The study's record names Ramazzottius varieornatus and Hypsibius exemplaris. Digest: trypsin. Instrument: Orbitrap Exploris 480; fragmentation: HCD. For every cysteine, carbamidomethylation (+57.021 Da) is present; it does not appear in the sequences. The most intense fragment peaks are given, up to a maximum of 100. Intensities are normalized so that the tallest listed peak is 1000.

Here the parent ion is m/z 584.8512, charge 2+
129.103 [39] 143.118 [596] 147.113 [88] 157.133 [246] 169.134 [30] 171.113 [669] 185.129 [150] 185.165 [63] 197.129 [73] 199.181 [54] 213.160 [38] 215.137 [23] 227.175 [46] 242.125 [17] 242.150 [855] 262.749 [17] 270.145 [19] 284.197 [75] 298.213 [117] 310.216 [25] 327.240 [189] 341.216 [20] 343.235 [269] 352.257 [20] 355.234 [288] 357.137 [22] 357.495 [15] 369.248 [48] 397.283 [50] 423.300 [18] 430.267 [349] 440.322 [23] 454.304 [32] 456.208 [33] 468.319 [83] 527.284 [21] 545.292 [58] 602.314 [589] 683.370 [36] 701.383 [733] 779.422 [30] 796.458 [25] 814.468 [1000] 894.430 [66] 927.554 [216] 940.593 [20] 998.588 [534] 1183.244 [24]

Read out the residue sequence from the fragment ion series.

Precursor at m/z 584.8512 and 2+, hence neutral mass 1167.688 Da.

Beginning at water plus a proton (19.018), read the y ions from the C-terminus:
y1 147.113: +128.095 = K
y3 343.235: +196.122 = a gap that fits P + V (order open)
y4 430.267: +87.032 = S
y5 545.292: +115.025 = D
y6 602.314: +57.022 = G
y7 701.383: +99.069 = V
y8 814.468: +113.085 = L/I
y9 927.554: +113.086 = L/I
y10 998.588: +71.034 = A
Final y -> MH+: 170.11 = a gap that fits A + V, or G + L/I (order open)

b series read N-terminus first; origin at a proton (1.007):
b2 171.113: +170.106 = a gap that fits A + V, or G + L/I (order open)
b3 242.150: +71.037 = A
b4 355.234: +113.084 = L/I
b5 468.319: +113.085 = L/I

From these steps alone: [gap 170.106]ALLVGDS[gap 196.122]K. Any L could be I.

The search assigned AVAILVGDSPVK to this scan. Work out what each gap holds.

Gap 170.106 -> AV (170.106)
Gap 196.122 -> PV (196.121)
Its calculated mass is 1167.686 Da, and the precursor gives 1167.688.

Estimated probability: 99%
Peaks accounted for:
- 147.11: y1
- 343.24: y3
- 430.27: y4
- 545.29: y5
- 602.31: y6
- 701.38: y7
- 814.47: y8
- 927.55: y9
- 998.59: y10
- 171.11: b2
- 242.15: b3
- 355.23: b4
- 468.32: b5
- 129.10: y1-18
- 527.28: y5-18
- 683.37: y7-18
- 796.46: y8-18
- 143.12: a2
- 327.24: a4
- 440.32: a5
- 157.13: internal AI-28
- 169.13: internal PV-28
- 185.13: internal AI
- 185.17: internal LV-28
- 197.13: internal PV
- 199.18: internal IL-28
- 213.16: internal LV
- 227.18: internal IL
- 284.20: internal VAI
- 298.21: internal AIL
- 397.28: internal VAIL